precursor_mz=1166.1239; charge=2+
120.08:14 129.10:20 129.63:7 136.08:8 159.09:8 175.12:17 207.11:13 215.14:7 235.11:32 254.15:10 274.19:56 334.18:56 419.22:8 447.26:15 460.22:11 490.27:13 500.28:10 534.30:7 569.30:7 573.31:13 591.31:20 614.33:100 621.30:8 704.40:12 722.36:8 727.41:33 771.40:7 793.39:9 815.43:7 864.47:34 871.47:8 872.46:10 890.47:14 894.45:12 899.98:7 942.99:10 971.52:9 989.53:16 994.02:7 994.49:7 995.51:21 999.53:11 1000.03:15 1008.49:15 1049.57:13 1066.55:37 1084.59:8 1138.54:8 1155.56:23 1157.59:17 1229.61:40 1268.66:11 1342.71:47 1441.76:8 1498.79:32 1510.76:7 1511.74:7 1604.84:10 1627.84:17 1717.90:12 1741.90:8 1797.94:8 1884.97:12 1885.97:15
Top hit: SFVISGLEGVLYAMHLPQDVR
Reliability: very strong, 99%
Modifications: none | Calculated monoisotopic mass: 2330.2093 Da | Bonds covered: 17 of 20 | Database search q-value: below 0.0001 | Source protein: Sigma-54 dependent DNA-binding response regulator (DVU_3023, Q726T3) | Position in protein: 368-388 | Protein's organism: Nitratidesulfovibrio vulgaris | Measured neutral mass: 2330.233 Da | Stretches of unproven order: S1-F2, P17-D19
Peak identities:
120.08 14 imm F
129.10 20 unassigned
129.63 7 unassigned
136.08 8 imm Y
159.09 8 unassigned
175.12 17 y1
207.11 13 a2
215.14 7 unassigned
235.11 32 b2
254.15 10 unassigned
274.19 56 y2
334.18 56 b3
419.22 8 unassigned
447.26 15 b4
460.22 11 unassigned
490.27 13 unassigned
500.28 10 unassigned
534.30 7 b5
569.30 7 unassigned
573.31 13 b6-H2O
591.31 20 b6
614.33 100 y5
621.30 8 unassigned
704.40 12 b7
722.36 8 unassigned
727.41 33 y6
771.40 7 unassigned
793.39 9 unassigned
815.43 7 b8-H2O
864.47 34 y7
871.47 8 unassigned
872.46 10 b9-H2O
890.47 14 b9
894.45 12 unassigned
899.98 7 unassigned
942.99 10 y17++
971.52 9 b10-H2O
989.53 16 b10
994.02 7 unassigned
994.49 7 unassigned
995.51 21 y8
999.53 11 y18++
1000.03 15 y18++ 13C
1008.49 15 unassigned
1049.57 13 unassigned
1066.55 37 y9
1084.59 8 unassigned
1138.54 8 unassigned
1155.56 23 unassigned
1157.59 17 unassigned
1229.61 40 y10
1268.66 11 unassigned
1342.71 47 y11
1441.76 8 y12
1498.79 32 y13
1510.76 7 unassigned
1511.74 7 unassigned
1604.84 10 unassigned
1627.84 17 y14
1717.90 12 b16
1741.90 8 unassigned
1797.94 8 y16
1884.97 12 y17
1885.97 15 y17 13C

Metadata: The study's record names Nitratidesulfovibrio vulgaris str. Hildenborough and Methanococcus maripaludis S2. Sample details: material: whole cells; medium: CCMA medium, anaerobic, 37 °C; time: stationary phase. Digestion was done with trypsin. The instrument was Orbitrap Exploris 480, and the fragmentation method was HCD.